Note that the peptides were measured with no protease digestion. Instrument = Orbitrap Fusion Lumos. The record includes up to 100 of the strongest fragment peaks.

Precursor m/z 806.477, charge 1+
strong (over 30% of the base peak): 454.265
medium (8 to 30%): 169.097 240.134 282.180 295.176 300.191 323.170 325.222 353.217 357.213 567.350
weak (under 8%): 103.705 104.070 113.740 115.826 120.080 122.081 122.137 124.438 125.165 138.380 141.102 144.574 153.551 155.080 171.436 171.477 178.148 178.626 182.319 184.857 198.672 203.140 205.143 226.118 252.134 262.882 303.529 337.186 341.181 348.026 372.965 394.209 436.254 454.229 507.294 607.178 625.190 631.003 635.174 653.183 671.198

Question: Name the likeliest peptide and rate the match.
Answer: APALPGPAL (99%)

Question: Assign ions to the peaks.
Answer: 141.102 a2+, 155.080 PG internal, 169.097 b2+, 203.140 y2+, 226.118 GPA internal, 240.134 b3+, 252.134 PGP internal, 282.180 y3-H2O+, 300.191 y3+, 323.170 PGPA internal, 325.222 a4+, 353.217 b4+, 357.213 y4+, 436.254 PALPG internal, 454.265 y5+, 507.294 b6+, 567.350 y6+

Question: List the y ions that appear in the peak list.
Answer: y2, y3, y4, y5 and y6.